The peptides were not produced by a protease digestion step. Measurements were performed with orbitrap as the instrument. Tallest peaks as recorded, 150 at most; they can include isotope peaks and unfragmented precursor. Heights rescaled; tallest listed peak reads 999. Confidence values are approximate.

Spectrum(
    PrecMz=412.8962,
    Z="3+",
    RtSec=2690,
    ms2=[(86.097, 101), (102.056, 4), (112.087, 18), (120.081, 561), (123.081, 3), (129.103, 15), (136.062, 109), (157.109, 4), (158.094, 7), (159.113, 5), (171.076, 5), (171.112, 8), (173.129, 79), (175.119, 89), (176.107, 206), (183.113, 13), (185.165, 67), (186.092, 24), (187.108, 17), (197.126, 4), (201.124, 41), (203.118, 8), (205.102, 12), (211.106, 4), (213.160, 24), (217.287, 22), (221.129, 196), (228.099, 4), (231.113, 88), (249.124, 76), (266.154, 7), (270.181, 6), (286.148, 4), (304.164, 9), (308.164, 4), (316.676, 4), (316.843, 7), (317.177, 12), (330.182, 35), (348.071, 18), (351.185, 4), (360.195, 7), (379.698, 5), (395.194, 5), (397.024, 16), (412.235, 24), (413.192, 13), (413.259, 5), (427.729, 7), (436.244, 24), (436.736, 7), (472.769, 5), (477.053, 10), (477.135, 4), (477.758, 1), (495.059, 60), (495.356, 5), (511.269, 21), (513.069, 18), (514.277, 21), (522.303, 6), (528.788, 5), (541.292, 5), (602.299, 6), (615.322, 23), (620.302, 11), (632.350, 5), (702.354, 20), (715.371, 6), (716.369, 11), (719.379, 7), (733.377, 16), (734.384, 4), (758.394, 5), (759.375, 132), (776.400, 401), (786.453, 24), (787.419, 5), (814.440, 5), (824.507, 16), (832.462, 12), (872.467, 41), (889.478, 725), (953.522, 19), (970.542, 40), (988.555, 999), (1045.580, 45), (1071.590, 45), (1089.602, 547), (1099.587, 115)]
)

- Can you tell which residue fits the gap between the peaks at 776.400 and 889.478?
  The interval measures 113.078 and matches leucine or isoleucine (L/I), residue mass 113.084.

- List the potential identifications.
  FTVLGSTARER (99%)

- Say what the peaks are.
  988.555 y9
889.478 y8
120.081 immonium F
1089.602 y10
776.400 y7
221.129 a2
759.375 y7-NH3
86.097 immonium L/I
175.119 y1
231.113 b2-H2O
173.129 internal TV-CO
249.124 b2
185.165 internal VL-CO
1071.590 y10-H2O
872.467 y8-NH3
201.124 internal TV
970.542 y9-H2O
330.182 b3-H2O
436.244 y8-H2O 2+
213.160 internal VL
615.322 y5-NH3
514.277 y4-NH3
702.354 y6-NH3
112.087 immonium R-NH3
183.113 internal TV-H2O
304.164 y2
171.112 internal LG
158.094 y1-NH3
436.736 y8-NH3 2+
719.379 y6
360.195 y6 2+
266.154 y4 2+
270.181 internal VLG
379.698 y7-H2O 2+
758.394 y7-H2O
632.350 y5
102.056 immonium E
316.676 y5 2+
286.148 y2-H2O
351.185 y6-H2O 2+
308.164 y5-NH3 2+
157.109 y1-H2O

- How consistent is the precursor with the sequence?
  That is an error of +3.7 ppm, since the calculated m/z is 412.8947.

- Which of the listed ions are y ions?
  y1, y2, y4, y5, y6, y7, y8, y9 and y10.